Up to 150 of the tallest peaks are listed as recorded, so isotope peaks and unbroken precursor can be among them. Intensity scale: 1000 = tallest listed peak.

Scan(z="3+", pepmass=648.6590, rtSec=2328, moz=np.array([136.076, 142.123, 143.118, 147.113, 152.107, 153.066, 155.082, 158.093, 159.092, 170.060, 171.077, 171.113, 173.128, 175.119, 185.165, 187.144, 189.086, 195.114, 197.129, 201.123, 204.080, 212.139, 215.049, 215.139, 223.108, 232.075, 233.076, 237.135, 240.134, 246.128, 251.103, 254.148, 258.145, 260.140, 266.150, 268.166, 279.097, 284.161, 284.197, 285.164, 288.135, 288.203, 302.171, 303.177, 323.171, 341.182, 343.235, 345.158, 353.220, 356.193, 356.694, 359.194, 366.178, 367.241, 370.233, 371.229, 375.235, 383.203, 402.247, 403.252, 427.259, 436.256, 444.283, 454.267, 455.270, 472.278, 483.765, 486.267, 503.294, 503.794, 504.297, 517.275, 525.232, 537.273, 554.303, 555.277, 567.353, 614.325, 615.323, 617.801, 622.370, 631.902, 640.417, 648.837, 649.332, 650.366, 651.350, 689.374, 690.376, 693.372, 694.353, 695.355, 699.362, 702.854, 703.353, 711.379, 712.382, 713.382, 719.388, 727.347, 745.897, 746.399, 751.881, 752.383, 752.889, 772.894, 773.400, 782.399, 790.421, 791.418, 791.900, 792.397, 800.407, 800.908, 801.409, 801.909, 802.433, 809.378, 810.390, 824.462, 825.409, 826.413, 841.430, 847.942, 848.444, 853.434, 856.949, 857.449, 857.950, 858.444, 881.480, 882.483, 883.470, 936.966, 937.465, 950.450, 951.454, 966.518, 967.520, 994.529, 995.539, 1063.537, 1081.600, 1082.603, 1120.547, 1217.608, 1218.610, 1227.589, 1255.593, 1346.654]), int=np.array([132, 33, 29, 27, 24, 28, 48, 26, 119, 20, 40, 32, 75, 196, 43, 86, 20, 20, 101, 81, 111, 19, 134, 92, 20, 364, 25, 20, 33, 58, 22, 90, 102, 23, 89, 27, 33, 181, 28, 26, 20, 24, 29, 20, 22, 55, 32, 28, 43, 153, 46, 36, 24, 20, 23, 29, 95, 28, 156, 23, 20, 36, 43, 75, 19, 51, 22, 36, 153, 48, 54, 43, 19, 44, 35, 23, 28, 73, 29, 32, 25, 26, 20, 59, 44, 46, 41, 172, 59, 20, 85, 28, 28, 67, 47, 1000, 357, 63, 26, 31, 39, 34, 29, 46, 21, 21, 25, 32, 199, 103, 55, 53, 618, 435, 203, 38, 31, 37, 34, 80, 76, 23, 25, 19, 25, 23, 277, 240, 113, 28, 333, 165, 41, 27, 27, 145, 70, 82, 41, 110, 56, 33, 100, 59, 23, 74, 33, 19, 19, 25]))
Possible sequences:
#1 AC[Carbamidomethyl]LPREPGLC[Carbamidomethyl]TWQSLR - confident, 99%
Formula: C83H134N26O24S2
Calculated mass: 1942.9506 Da
Bond coverage: 15 of 15
Marked peaks: y13++ = 800.407, y13++ 13C = 800.908, b2+ = 232.075, y14++ = 856.949, y14++ 13C = 857.449, y13++ 13C2 = 801.409, y6+ = 790.421, y1+ = 175.119, y5+ = 689.374, y4+ = 503.294, y7+ = 950.450, imm(W) = 159.092, y14++ 13C2 = 857.950, a2+ = 204.080, y6+ 13C = 791.418, y3+ = 375.235, y10+ = 1217.608, y7+ 13C = 951.454, y5+ 13C = 690.376, y13-NH3++ = 791.900, y4+ 13C = 504.297, y13-NH3++ 13C = 792.397, internal PREPGL = 650.366, y12++ 13C = 752.383, y13++ 13C3 = 801.909, y4-NH3+ = 486.267, y8+ = 1063.537, y10+ 13C = 1218.610, y12++ = 751.881, b3+ = 345.158, y14++ 13C3 = 858.444, internal PRE = 383.203, internal PGL = 268.166, y15++ 13C = 937.465, y15++ = 936.966, y1-NH3+ = 158.093, y14-NH3++ = 848.444, b2+ 13C = 233.076, y6-NH3+ = 773.400, y11+ = 1346.654, y2+ = 288.203, y9+ = 1120.547, y12++ 13C2 = 752.889, b11+ = 1255.593, y14-H2O++ = 847.942, a11+ = 1227.589
Looks chimeric with: LTSLGLPPDVQR (2+), giving b2+ = 215.139, b3+ = 302.171, y2+ = 303.177, y3+ = 402.247, b5+ = 472.278, y4+ = 517.275, y5+ = 614.325, y6+ = 711.379, y7+ = 824.462, y8+ = 881.480, y10+ = 1081.600

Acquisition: The sample under study is from Homo sapiens. Experimental condition: strain: primary adipose-derived stem cells; medium: StemPro E8 serum- and albumin-free medium; time: 24 h preconditioning; method: nanoUPLC C18 reversed phase, Q Exactive Plus, positive mode, label-free. The peptide ions were fragmented by HCD.